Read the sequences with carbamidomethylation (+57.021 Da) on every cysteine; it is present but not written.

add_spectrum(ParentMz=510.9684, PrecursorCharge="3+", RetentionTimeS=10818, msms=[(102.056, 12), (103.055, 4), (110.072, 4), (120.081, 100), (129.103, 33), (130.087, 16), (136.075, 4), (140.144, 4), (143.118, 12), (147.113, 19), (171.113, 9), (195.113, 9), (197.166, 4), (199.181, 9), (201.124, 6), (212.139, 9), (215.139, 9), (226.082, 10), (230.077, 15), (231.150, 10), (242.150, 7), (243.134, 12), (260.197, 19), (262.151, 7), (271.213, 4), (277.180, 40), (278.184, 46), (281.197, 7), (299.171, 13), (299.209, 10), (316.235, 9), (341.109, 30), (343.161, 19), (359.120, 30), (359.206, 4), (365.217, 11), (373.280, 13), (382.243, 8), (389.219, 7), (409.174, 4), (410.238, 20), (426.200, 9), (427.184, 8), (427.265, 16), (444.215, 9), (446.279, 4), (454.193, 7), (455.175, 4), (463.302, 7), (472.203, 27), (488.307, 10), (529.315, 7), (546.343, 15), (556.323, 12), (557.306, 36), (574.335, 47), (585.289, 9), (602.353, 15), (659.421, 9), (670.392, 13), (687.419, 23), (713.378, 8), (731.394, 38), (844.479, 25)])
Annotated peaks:
147.11 y1
260.20 y2
373.28 y3
488.31 y4
602.35 y5
731.39 y6
844.48 y7
299.21 b3
427.27 b4
574.34 b5
687.42 b6
129.10 y1-H2O
130.09 y1-NH3
713.38 y6-H2O
281.20 b3-H2O
410.24 b4-NH3
556.32 b5-H2O
557.31 b5-NH3
670.39 b6-NH3
271.21 a3
546.34 a5
659.42 a6
143.12 int GI-CO
171.11 int GI
215.14 int IE-CO
230.08 int ND
242.15 int IQ
243.13 int IE
299.17 int GIQ
341.11 int END-H2O
343.16 int NDL
359.12 int END
389.22 int IQF
472.20 int IEND
102.06 E immonium
120.08 F immonium
Leading candidate: KGIQFLIENDLLK
Probability correct: 0.99
Calculated mass: 1529.8817 Da | Precursor mass error: +1.1 ppm | Intensity explained: 73% | Source protein: Cytohesin-1 (CYTH1, Q15438) | Position in protein: 79-91 | Taxon: Homo sapiens | Order not shown by the fragments: K1-I3

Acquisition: Derived from Homo sapiens. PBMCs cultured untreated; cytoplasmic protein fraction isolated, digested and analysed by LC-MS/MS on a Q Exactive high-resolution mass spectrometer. The sample: material: peripheral blood mononuclear cells; treatment: untreated control; extract: cytoplasmic proteins; method: LC-MS/MS, Q Exactive. Cleaved with trypsin. Peptide fragmentation: HCD.